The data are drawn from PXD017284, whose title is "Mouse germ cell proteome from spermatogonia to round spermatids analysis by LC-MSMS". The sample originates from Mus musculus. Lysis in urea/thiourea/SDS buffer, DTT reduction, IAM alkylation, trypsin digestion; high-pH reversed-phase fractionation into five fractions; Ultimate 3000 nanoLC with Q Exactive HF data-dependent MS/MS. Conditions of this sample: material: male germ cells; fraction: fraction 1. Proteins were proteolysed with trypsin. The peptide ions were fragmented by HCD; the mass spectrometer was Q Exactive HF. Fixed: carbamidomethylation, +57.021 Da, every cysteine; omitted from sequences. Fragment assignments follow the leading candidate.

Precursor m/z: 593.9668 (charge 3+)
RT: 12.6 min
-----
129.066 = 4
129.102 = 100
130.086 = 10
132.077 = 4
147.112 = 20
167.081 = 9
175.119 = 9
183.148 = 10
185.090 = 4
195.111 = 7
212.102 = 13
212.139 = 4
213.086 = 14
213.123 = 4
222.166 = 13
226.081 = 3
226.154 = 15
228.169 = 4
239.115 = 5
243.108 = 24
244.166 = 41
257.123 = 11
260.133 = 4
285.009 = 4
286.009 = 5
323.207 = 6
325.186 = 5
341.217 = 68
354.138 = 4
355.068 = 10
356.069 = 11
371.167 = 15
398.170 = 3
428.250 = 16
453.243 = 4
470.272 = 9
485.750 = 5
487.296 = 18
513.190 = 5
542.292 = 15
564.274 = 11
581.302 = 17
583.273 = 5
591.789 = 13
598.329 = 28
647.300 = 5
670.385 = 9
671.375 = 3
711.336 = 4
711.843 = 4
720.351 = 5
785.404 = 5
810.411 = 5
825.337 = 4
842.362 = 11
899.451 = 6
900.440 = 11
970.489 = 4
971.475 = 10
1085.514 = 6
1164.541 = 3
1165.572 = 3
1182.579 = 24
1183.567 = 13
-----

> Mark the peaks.
ion	m/z
y1	147.112
y2	244.166
y3	341.217
y4	428.250
y5	542.292
y6	670.385
y7	785.404
y8	899.451
y9	970.489
y9++	485.750
y10	1085.514
y11	1182.579
y11++	591.789
b2	228.169
b4	470.272
b5	598.329
b7	810.411
b13++	720.351
y1-H2O	129.102
y1-NH3	130.086
y2-H2O	226.154
y3-H2O	323.207
y11-H2O	1164.541
y11-NH3++	583.273
y12-NH3++	647.300
b3-NH3	325.186
b4-NH3	453.243
b5-NH3	581.302
b13-H2O++	711.336
b13-NH3++	711.843
internal SP-H2O	167.081
internal SP	185.090
internal PP	195.111
internal PN[Deamidated]	213.086
internal NQ	243.108
internal QQ	257.123
internal NQQ	371.167
internal PN[Deamidated]AND	513.190

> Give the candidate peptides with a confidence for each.
KVNQQPN[Deamidated]ANDKNSPPK, 0.98